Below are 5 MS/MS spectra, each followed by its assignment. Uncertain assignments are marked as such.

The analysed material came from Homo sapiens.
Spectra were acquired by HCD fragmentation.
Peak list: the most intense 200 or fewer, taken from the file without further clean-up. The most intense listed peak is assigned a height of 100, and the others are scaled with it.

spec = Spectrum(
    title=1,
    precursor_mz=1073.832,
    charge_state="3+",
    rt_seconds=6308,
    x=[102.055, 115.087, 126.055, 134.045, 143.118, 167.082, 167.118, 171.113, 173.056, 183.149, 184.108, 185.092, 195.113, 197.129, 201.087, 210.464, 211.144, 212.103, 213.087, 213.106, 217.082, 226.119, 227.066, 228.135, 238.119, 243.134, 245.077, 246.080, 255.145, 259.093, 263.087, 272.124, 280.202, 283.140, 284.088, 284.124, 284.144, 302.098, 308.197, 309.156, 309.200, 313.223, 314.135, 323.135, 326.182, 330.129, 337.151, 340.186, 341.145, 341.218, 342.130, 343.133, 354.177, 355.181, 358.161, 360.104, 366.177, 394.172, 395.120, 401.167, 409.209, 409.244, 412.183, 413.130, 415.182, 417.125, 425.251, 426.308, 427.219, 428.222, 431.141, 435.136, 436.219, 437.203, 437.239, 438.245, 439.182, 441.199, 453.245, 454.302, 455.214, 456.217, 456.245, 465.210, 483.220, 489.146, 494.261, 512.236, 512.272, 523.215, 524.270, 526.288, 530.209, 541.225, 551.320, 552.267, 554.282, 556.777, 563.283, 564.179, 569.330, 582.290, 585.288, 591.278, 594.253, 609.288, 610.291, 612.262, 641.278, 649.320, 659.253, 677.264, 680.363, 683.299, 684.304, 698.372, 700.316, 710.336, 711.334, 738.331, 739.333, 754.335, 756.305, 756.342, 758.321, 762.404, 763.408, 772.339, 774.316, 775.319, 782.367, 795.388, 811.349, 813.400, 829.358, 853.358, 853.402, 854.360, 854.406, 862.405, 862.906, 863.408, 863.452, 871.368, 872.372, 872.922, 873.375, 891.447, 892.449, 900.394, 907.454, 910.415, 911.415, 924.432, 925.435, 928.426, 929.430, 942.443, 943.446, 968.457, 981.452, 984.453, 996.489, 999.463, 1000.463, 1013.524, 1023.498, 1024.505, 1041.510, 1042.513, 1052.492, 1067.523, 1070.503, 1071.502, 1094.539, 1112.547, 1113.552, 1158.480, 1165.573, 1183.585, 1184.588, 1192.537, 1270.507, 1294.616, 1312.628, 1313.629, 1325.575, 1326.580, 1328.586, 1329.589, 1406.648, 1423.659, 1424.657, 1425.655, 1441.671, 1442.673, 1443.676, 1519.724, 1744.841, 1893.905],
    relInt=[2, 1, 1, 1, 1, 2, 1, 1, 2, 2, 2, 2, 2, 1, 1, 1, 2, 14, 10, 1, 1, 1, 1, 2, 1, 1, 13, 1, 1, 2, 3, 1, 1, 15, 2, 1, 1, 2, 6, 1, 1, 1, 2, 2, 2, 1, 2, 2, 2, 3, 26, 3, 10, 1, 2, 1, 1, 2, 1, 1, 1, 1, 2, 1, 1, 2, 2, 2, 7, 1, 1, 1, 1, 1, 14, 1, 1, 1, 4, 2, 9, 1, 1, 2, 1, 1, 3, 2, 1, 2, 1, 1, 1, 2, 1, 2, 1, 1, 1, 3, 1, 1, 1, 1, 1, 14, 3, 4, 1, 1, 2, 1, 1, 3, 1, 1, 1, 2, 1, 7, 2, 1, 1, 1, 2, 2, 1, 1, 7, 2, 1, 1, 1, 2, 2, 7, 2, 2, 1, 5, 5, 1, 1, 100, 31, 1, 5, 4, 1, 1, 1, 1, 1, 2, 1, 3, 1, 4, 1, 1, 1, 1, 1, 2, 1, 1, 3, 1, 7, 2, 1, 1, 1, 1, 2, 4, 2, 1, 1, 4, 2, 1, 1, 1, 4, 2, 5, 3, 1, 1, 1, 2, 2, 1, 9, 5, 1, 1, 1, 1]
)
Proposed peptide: LGLGIDEDEVAAEEPNAAVPDEIPPLEGDED as its M+1 isotope [90%]
Labelled peaks: 871.368 = y8 | 872.372 = y8 13C | 342.130 = int PDE | 283.140 = int PNA | 609.288 = int PPLEGD | 212.103 = int PN | 437.239 = int EIPP | 245.077 = y2-H2O | 354.177 = int PNAA | 213.087 = int PD | 1441.671 = b14 | 455.214 = int PDEI | 774.316 = y7 | 1041.510 = b10 | 853.358 = y8-H2O | 308.197 = int IPP | 1442.673 = b14 13C | 1325.575 = y12 | 873.375 = y8 13C2 | 453.245 = int PNAAV | 1112.547 = b11 | 1183.585 = b12 | 942.443 = b9 | 1312.628 = b13 | 610.291 = int PPLEGD 13C | 341.218 = b4 | 1326.580 = y12 13C | 343.133 = int PDE 13C | 263.087 = y2 | 494.261 = int PPLEG | 1023.498 = b10-H2O | 564.179 = y5 | 102.055 = immonium E | 512.236 = int PLEGD | 552.267 = int PDEIP | 1184.588 = b12 13C | 813.400 = b8 | 302.098 = int EGD | 1113.552 = b11 13C | 323.135 = int EPN-H2O | 184.108 = int PN-CO | 924.432 = b9-H2O | 228.135 = int GLG | 1042.513 = b10 13C | 1313.629 = b13 13C | 173.056 = int GD | 284.088 = int EGD-H2O | 426.308 = a5 | 183.149 = int IP-CO | 211.144 = int IP | 340.186 = int EIP | 358.161 = int IDE | 775.319 = y7 13C | 185.092 = int PD-CO | 1424.657 = b14-H2O 13C | 454.302 = b5 | 659.253 = y6-H2O | 1423.659 = b14-H2O | 854.360 = y8-H2O 13C | 412.183 = int EPNA | 417.125 = y4-H2O | 1094.539 = b11-H2O | 341.145 = int EPN | 195.113 = int PP | 259.093 = int EE | 569.330 = b6 | 441.199 = int VPDE | 201.087 = int AE | 984.453 = y9 | 943.446 = b9 13C | 313.223 = a4 | 438.245 = int EIPP 13C | 355.181 = int PNAA 13C | 284.144 = int PNA 13C | 1443.676 = b14 13C2 | 415.182 = int GIDE | 456.217 = int PDEI 13C | 680.363 = b7-H2O | 698.372 = b7 | 435.136 = y4 | 134.045 = y1 | 756.305 = y7-H2O | 360.104 = y3-H2O | 243.134 = int EI | 197.129 = int VP | 677.264 = y6 | 649.320 = int PDEIPP | 489.146 = int DEDE | 431.141 = int EGDE | 401.167 = int AAEE | 246.080 = y2-H2O 13C | 330.129 = int AEE | 925.435 = b9-H2O 13C | 1294.616 = b13-H2O | 1893.905 = b19 | 795.388 = b8-H2O | 1024.505 = b10-H2O 13C | 309.200 = int IPP 13C | 213.106 = int PN 13C | 551.320 = b6-H2O | 1425.655 = b14-H2O 13C2 | 167.118 = int PP-CO | 143.118 = a2 | 272.124 = int AAE | 1165.573 = b12-H2O | 641.278 = int PLEGDE | 171.113 = b2

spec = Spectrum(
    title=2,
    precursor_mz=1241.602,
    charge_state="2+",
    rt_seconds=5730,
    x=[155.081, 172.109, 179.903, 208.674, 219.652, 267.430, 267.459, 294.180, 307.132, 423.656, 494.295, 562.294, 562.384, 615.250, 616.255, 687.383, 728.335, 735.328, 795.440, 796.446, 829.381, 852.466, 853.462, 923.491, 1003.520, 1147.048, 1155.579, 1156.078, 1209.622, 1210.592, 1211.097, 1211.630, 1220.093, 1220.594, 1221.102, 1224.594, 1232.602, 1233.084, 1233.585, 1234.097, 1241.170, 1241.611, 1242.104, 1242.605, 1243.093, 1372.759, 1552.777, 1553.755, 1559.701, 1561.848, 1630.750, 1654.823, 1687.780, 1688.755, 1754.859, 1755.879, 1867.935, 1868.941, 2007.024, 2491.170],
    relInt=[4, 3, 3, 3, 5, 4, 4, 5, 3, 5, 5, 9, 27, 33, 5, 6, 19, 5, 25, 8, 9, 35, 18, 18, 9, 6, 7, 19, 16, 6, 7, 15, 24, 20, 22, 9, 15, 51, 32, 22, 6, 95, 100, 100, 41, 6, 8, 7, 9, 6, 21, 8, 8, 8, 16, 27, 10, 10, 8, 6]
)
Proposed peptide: [Carbamyl]-ETGFHLTTTNQGASAAGPGFSLKF [90%]
Labelled peaks: 1233.084 = prec-NH3++ | 852.466 = y8 | 615.250 = b5 | 1233.585 = prec-NH3++ 13C | 795.440 = y7 | 1234.097 = prec-NH3++ 13C2 | 1630.750 = b16 | 1156.078 = y23++ 13C | 728.335 = b6 | 923.491 = y9 | 853.462 = y8 13C | 1754.859 = y18 | 1209.622 = y13 | 1232.602 = prec-H2O++ | 1868.941 = y19 13C | 1867.935 = y19 | 829.381 = b7 | 1559.701 = b15 | 1552.777 = y16 | 1687.780 = b17 | 796.446 = y7 13C | 1155.579 = y23++ | 1147.048 = y23-NH3++ | 494.295 = y4 | 616.255 = b5 13C | 294.180 = y2 | 155.081 = int GP

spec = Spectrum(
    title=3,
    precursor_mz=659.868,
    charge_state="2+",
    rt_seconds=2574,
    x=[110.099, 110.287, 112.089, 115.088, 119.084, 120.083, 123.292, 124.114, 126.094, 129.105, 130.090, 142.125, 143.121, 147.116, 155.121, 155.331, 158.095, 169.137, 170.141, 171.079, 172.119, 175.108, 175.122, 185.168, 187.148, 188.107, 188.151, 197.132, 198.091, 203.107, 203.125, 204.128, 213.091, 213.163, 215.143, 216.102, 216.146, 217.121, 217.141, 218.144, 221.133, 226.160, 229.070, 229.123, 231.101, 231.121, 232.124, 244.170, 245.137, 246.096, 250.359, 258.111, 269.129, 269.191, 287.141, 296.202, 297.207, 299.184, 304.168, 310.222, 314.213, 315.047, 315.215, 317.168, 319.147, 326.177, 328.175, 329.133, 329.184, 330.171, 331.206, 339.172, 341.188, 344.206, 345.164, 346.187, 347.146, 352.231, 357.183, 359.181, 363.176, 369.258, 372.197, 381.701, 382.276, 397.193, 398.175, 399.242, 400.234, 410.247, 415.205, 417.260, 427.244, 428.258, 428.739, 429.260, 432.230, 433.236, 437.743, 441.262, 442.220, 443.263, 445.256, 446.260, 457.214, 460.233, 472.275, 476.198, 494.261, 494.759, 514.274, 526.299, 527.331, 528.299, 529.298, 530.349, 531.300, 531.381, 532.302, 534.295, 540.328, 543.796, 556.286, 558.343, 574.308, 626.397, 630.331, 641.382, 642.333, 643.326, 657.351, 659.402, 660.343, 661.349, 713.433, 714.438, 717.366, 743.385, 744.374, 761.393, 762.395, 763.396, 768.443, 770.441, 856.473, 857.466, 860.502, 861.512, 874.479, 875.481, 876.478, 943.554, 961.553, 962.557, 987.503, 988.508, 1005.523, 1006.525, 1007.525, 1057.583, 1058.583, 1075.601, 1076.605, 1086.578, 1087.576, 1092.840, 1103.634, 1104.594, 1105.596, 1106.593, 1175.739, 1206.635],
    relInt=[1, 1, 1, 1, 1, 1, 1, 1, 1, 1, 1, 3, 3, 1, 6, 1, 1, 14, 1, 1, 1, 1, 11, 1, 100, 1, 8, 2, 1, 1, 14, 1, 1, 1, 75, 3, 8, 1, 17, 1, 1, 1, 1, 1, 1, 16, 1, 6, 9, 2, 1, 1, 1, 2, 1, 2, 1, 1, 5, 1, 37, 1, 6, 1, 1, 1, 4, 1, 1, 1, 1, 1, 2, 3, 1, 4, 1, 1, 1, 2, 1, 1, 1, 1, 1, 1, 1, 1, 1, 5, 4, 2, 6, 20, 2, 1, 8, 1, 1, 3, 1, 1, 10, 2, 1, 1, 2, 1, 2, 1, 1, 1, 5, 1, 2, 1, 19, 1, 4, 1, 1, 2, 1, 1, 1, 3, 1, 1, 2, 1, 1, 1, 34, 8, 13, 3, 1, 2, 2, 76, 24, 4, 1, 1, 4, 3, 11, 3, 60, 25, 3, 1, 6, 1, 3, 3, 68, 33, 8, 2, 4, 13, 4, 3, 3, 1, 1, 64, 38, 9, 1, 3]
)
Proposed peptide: TIVMLTN[Deamidated]LKER [65%] / TIVMLTNLKER as its M+1 isotope [25%]
Labelled peaks under the best match: 187.148 = a2 | 215.143 = b2 | 314.213 = b3 | 217.141 = int ML-CO | 231.121 = int VM | 203.125 = int VM-CO | 175.122 = y1 | 445.256 = b4 | 245.137 = int ML | 188.151 = a2 13C | 216.146 = b2 13C | 315.215 = b3 13C | 427.244 = b4-H2O | 304.168 = y2 | 346.187 = int MLT | 328.175 = int MLT-H2O | 344.206 = int IVM | 446.260 = b4 13C | 296.202 = b3-H2O | 417.260 = a4 | 197.132 = b2-H2O | 540.328 = b5-H2O | 185.168 = int IV-CO | 558.343 = b5 | 530.349 = a5 | 158.095 = y1-NH3 | 204.128 = int VM-CO 13C | 218.144 = int ML-CO 13C | 287.141 = y2-NH3 | 232.124 = int VM 13C | 213.163 = int IV | 641.382 = b6-H2O | 330.171 = int LTN[Deamidated] | 297.207 = b3-H2O 13C | 229.123 = int N[Deamidated]L | 112.089 = immonium R-NH3

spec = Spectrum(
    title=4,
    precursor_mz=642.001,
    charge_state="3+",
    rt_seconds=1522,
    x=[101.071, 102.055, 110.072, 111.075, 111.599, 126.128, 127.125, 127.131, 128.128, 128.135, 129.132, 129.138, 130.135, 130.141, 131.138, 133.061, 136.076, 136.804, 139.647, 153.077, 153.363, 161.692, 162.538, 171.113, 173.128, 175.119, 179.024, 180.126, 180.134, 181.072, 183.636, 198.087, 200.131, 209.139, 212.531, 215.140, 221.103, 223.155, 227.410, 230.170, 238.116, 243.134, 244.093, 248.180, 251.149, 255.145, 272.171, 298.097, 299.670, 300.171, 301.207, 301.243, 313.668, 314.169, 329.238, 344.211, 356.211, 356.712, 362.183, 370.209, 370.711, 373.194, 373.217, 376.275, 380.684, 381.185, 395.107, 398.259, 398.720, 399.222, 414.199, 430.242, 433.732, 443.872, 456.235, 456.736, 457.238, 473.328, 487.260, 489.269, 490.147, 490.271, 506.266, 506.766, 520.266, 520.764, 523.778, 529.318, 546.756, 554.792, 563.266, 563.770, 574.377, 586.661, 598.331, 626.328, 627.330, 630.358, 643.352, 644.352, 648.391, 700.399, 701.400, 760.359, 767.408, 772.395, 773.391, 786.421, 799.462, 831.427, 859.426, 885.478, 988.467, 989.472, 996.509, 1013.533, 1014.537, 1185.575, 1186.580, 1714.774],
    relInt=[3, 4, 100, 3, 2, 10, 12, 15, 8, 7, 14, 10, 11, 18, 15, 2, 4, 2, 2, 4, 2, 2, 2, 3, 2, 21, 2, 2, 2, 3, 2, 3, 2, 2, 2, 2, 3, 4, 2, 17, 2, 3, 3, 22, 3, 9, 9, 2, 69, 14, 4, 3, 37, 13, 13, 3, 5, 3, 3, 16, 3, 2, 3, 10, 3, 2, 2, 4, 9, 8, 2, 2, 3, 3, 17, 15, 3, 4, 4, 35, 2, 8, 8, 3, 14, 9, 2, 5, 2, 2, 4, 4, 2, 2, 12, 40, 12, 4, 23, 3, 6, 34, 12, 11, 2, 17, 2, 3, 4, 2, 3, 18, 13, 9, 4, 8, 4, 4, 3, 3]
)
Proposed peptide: TKVC[Carbamidomethyl]HLGDQLEGVNTPR [90%]
Labelled peaks: 110.072 = immonium H | 626.328 = y6-NH3 | 313.668 = y6-NH3++ | 175.119 = y1 | 885.478 = y8 | 772.395 = y7 | 314.169 = y6-NH3++ 13C | 627.330 = y6-NH3 13C | 255.145 = y2-NH3 | 272.171 = y2 | 399.222 = int LEGV | 1013.533 = y9 | 1185.575 = y11 | 996.509 = y9-NH3 | 1014.537 = y9 13C | 487.260 = y4 | 102.055 = immonium E | 101.071 = immonium Q | 1186.580 = y11 13C | 111.075 = immonium H 13C | 373.217 = y3 | 773.391 = y7 13C | 414.199 = int LGDQ

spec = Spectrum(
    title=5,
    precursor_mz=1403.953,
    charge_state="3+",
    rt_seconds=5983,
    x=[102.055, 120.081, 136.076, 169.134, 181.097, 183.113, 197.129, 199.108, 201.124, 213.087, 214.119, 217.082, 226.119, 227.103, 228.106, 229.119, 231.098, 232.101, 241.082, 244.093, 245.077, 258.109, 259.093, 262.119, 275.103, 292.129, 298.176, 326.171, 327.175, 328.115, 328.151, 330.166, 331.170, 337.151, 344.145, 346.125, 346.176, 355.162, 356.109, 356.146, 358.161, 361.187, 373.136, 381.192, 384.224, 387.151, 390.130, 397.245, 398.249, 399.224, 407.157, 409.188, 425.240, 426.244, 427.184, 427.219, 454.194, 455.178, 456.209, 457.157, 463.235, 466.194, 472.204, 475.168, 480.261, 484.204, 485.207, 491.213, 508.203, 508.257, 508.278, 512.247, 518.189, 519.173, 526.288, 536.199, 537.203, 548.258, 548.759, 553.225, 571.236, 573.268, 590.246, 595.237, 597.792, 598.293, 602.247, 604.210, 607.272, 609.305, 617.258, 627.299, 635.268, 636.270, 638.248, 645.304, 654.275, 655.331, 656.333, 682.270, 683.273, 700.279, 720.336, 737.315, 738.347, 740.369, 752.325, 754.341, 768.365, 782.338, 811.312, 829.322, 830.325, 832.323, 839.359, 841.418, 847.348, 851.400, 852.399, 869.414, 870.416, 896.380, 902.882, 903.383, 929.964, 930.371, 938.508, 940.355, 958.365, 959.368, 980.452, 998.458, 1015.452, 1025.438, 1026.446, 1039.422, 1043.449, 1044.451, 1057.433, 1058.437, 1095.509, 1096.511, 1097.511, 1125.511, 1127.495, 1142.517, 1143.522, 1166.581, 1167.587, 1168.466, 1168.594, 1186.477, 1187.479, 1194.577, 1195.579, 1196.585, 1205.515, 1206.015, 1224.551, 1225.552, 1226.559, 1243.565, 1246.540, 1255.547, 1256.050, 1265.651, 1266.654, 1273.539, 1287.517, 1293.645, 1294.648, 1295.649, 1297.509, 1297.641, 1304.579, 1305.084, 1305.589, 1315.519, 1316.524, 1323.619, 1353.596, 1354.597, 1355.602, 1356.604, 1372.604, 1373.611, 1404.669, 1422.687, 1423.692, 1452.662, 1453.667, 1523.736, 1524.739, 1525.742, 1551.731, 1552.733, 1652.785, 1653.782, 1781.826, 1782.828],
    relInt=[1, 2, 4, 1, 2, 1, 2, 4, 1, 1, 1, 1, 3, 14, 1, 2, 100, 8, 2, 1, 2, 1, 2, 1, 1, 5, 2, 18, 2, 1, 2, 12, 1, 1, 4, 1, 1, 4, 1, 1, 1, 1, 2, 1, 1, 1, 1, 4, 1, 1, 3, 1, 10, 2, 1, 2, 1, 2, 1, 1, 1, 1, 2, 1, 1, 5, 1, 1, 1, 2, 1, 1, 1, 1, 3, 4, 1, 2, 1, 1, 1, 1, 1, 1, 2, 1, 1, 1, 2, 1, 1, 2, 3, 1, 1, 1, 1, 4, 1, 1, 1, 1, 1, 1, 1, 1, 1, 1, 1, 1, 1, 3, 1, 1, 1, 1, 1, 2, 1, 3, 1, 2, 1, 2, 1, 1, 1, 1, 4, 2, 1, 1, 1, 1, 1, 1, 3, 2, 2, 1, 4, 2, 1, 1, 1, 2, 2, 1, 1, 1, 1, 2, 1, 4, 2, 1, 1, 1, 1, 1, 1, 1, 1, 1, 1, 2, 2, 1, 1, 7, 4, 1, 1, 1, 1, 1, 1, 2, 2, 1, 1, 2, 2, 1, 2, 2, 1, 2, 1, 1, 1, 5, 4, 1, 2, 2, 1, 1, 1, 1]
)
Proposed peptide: YQDEVFGGFVTEPQEESEEEVEEPEERQQTPEVVPD [90%]
Labelled peaks: 231.098 = y2 | 326.171 = int PEV | 227.103 = int EP | 330.166 = y3 | 425.240 = int PEVV | 232.101 = y2 13C | 484.204 = int EPQE | 1523.736 = y13 | 292.129 = b2 | 536.199 = b4 | 136.076 = immonium Y | 344.145 = int DEV | 355.162 = int EPQ | 1524.739 = y13 13C | 655.331 = y6 | 199.108 = int TP | 407.157 = b3 | 226.119 = int PQ | 1043.449 = b9 | 635.268 = b5 | 427.219 = int VTEP | 259.093 = int EE | 327.175 = int PEV 13C | 245.077 = int DE | 1142.517 = b10 | 1372.604 = b12 | 229.119 = int EV | 373.136 = int QDE | 197.129 = int VP | 120.081 = immonium F | 472.204 = int QDEV | 1373.611 = b12 13C | 328.151 = int TEP | 426.244 = int PEVV 13C | 181.097 = int TP-H2O | 607.272 = a5 | 1354.597 = b12-H2O | 1044.451 = b9 13C | 896.380 = b8 | 1355.602 = b12-H2O 13C | 1143.522 = b10 13C | 241.082 = int EE-H2O | 244.093 = int QD | 331.170 = y3 13C | 768.365 = int PEERQQ | 700.279 = int PQEESE | 262.119 = int FGG | 1168.594 = y10 | 656.333 = y6 13C | 1225.552 = b11-H2O | 782.338 = b6 | 228.106 = int EP 13C | 213.087 = y2-H2O | 1525.742 = y13 13C2 | 1226.559 = b11-H2O 13C | 1015.452 = a9 | 361.187 = int VFGG | 337.151 = int EPQ-H2O | 571.236 = int PQEES | 1025.438 = b9-H2O | 356.146 = int EEP | 475.168 = int EESE | 183.113 = int VT-H2O | 201.124 = int VT | 358.161 = int EEV | 1243.565 = b11 | 537.203 = b4 13C | 275.103 = b2-NH3 | 1781.826 = y15 | 485.207 = int EPQE 13C | 839.359 = b7 | 258.109 = int QE | 518.189 = b4-H2O | 169.134 = int VP-CO | 636.270 = b5 13C | 346.125 = int EES | 1652.785 = y14 | 409.188 = int FGGF | 617.258 = b5-H2O | 217.082 = int ES | 1026.446 = b9-H2O 13C | 102.055 = immonium E | 390.130 = b3-NH3 | 754.341 = a6 | 1297.641 = y11 | 491.213 = int DEVF | 1653.782 = y14 13C | 1782.828 = y15 13C | 328.115 = int EES-H2O | 508.203 = a4 | 1356.604 = b12-H2O 13C2 | 519.173 = b4-NH3 | 456.209 = int TEPQ | 512.247 = int PEER | 387.151 = int QEE